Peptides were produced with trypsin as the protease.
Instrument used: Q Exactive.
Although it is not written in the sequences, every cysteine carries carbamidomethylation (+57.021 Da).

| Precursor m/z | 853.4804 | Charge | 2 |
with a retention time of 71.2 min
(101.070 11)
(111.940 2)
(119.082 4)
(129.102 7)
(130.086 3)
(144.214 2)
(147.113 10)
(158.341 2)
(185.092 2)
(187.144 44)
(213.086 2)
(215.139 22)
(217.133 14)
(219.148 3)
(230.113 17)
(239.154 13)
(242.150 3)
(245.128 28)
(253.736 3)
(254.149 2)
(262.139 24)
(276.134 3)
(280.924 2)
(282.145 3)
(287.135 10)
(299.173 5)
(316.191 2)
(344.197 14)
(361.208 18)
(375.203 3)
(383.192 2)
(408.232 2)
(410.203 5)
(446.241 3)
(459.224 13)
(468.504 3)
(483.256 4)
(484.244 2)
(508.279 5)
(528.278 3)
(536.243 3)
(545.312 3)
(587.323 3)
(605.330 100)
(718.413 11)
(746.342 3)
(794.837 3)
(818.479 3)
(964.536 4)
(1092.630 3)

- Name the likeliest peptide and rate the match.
  TLTQGLQFVIPFVDK
Assignment confidence: firm, 99%
Competing matches: -

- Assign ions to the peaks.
  y5 at 605.330, a2 at 187.144, int PF at 245.128, y2 at 262.139, b2 at 215.139, y3 at 361.208, int TQ at 230.113, int PFV at 344.197, int PF-28 at 217.133, int PFVD at 459.224, Imm-Q at 101.070, y6 at 718.413, y1 at 147.113, int TQG at 287.135, y1-18 at 129.102, y4 at 508.279, int QGL at 299.173, b5-18 at 483.256, int QF at 276.134, int GLQF at 446.241, y5-18 at 587.323, int QFV at 375.203, y1-17 at 130.086, int LQ at 242.150, b5-17 at 484.244

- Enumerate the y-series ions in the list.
  y1, y2, y3, y4, y5 and y6.